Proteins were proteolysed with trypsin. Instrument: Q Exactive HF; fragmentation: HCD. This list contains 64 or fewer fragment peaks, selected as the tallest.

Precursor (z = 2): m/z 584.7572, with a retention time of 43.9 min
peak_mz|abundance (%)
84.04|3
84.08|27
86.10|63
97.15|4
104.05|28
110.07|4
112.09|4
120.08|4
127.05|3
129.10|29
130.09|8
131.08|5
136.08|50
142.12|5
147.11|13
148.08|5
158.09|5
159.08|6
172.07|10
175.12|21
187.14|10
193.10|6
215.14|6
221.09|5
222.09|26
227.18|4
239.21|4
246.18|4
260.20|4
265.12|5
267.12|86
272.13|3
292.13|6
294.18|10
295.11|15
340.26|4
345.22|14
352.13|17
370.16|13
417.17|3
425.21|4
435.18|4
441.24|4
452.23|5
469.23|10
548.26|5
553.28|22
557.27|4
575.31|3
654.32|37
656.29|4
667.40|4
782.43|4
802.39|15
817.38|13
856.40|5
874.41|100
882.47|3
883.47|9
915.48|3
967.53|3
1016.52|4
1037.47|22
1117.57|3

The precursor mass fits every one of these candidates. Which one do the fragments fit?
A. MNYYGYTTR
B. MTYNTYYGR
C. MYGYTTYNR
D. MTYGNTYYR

Option C.

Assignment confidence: firm, 99%
Peak identities: y1+ (175.12) | y3+ (452.23) | y4+ (553.28) | y5+ (654.32) | y6+ (817.38) | y7+ (874.41) | y8+ (1037.47) | b2+ (295.11) | b3+ (352.13) | y1-NH3+ (158.09) | y2-NH3+ (272.13) | y7-H2O+ (856.40) | a2+ (267.12) | internal YG-CO (193.10) | internal YG (221.09) | internal YT (265.12) | imm. M (104.05) | imm. R-NH3 (112.09) | imm. Y (136.08)